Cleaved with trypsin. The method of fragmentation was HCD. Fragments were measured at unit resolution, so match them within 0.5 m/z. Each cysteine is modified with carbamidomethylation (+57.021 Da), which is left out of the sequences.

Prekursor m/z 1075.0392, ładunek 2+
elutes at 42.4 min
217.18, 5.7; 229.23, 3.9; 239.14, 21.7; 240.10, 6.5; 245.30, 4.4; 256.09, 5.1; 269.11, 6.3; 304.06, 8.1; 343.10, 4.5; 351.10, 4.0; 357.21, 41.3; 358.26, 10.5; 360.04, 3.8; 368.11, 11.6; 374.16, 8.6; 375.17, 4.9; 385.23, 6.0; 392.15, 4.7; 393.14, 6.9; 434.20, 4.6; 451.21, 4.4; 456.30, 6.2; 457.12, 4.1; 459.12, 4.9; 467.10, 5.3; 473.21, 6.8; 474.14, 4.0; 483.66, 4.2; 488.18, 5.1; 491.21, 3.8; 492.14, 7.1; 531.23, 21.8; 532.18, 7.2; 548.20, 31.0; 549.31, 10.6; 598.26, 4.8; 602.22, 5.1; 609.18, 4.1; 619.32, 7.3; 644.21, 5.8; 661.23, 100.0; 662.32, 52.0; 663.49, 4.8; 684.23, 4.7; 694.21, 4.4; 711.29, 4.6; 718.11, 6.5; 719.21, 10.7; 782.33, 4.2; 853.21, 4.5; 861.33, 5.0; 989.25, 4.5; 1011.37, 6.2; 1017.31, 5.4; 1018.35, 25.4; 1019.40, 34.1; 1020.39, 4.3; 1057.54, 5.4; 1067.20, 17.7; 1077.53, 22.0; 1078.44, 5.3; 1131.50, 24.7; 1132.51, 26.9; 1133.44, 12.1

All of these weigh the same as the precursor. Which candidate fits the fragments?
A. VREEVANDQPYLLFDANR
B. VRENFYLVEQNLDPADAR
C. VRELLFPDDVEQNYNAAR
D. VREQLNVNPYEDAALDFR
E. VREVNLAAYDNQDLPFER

E
How many b and y ions match? 6 for A, 3 for B, 2 for C, 2 for D and 14 for E.

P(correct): 0.99
Peak labels: 239.14 [b2-17] | 256.09 [b2] | 304.06 [y2] | 357.21 [a3] | 368.11 [b3-17] | 385.23 [b3] | 434.20 [y3-17] | 451.21 [y3] | 456.30 [a4] | 467.10 [b4-17] | 531.23 [y4-17] | 532.18 [y4-17 isotope] | 548.20 [y4] | 549.31 [y4 isotope] | 598.26 [b5] | 644.21 [y5-17] | 661.23 [y5] | 662.32 [y5 isotope] | 684.23 [y11^2] | 694.21 [b6-17] | 711.29 [b6] | 782.33 [b7] | 1018.35 [y8] | 1131.50 [b10] | 1133.44 [y9]